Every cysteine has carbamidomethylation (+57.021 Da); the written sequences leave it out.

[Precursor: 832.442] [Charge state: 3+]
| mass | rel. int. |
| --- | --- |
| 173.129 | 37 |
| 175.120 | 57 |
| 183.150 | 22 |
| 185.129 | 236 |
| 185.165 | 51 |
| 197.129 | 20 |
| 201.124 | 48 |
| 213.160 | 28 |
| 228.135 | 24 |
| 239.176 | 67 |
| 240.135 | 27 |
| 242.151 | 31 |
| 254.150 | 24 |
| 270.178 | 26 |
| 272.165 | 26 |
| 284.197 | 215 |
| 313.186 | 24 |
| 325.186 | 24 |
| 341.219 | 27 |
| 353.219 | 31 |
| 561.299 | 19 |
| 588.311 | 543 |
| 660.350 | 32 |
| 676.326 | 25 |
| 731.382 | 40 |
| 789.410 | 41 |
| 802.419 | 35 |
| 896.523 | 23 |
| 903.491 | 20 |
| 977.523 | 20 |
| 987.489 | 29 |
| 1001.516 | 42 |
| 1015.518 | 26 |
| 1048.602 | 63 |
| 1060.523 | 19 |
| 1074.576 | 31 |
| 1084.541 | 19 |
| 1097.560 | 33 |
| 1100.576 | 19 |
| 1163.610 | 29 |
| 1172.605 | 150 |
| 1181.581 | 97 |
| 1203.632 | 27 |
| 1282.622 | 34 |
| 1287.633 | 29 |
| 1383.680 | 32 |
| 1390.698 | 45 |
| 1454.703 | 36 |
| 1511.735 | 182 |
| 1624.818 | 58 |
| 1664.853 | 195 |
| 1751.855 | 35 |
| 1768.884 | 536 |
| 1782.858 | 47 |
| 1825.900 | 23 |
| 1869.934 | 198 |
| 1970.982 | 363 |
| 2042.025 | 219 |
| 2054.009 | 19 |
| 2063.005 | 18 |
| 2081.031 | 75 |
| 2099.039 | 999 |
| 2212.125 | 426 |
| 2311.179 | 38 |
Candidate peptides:
* LAVLGATTPAAIEDELARDPSATGR (90%)
Mods: none; Elemental formula: C106H179N31O38; Calculated mass: 2494.3027 Da; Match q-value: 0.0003; Protein match: Aminopeptidase N (pepN7, A0ABY3Z8H7); Position in protein: 699-723; Taxon: Streptomyces rimosus; Neutral mass: 2494.304 Da; Order not fixed by the main ion series: L1-A2, P9-E13, E15-D19, P20-G24
Fragment ions: 175.120: y(1) | 185.129: b(2) | 185.165: internal VL-28 | 213.160: internal VL | 240.135: internal PAA | 242.151: internal LGA | 284.197: b(3) | 341.219: internal AVLG | 353.219: internal PAAI | 588.311: y(6) | 1097.560: y(22)-18^2+ | 1172.605: y(11) | 1287.633: y(12) | 1511.735: y(14)-18 | 1751.855: y(17)-17 | 1768.884: y(17) | 1869.934: y(18) | 1970.982: y(19) | 2042.025: y(20) | 2081.031: y(21)-18 | 2099.039: y(21) | 2212.125: y(22) | 2311.179: y(23)

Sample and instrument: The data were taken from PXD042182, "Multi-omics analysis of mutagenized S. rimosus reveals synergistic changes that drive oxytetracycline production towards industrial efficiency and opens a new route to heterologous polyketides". Derived from Streptomyces rimosus subsp. rimosus. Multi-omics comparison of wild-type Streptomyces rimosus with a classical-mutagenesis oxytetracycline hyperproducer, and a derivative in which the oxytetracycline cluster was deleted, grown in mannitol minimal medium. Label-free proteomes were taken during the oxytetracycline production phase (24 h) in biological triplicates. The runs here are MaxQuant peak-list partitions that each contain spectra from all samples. Experimental condition: material: cells. The protease used was trypsin. The instrument used was Q Exactive HF. Fragment m/z values are singly charged equivalents where a charge could be assigned, and as recorded otherwise.